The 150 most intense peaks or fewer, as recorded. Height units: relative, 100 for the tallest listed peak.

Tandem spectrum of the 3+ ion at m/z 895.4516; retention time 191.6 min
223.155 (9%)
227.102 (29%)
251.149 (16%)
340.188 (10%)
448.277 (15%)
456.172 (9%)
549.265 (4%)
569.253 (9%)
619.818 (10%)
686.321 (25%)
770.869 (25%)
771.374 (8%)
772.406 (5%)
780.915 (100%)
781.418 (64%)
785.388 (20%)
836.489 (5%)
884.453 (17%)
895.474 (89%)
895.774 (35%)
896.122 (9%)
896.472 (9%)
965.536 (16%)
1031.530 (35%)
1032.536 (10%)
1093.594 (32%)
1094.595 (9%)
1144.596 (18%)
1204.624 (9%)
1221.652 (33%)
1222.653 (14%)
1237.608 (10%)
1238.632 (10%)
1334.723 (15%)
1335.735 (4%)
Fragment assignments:
223.155 → a2
251.149 → b2
549.265 → y5
686.321 → y6
770.869 → b14++
771.374 → b14++ iso1
785.388 → y7
884.453 → y8
1031.530 → y9
1032.536 → y9 iso1
1144.596 → y10
Best hit: HLGFSQSQLAEDNLLFVVHSSEAR
Estimated probability: 0.90
Calculated monoisotopic mass: 2683.3354 Da
Error: -0.9 ppm
Protein: Acyl-CoA thioesterase (PP_1218, Q88NI9)
Organism: Pseudomonas putida
Neutral mass: 2683.333 Da
Order not shown by the fragments: H1-L2, G3-L14, S20-R24

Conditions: Taxonomy: Pseudomonas putida KT2440. Experimental condition: strain: PaW85 (KT2440 isogenic); material: whole cells; genotype: truA deletion; medium: M9 glucose + casamino acids; time: mid-log phase. Enzyme used for proteolysis: trypsin. Acquisition instrument: LTQ Orbitrap XL.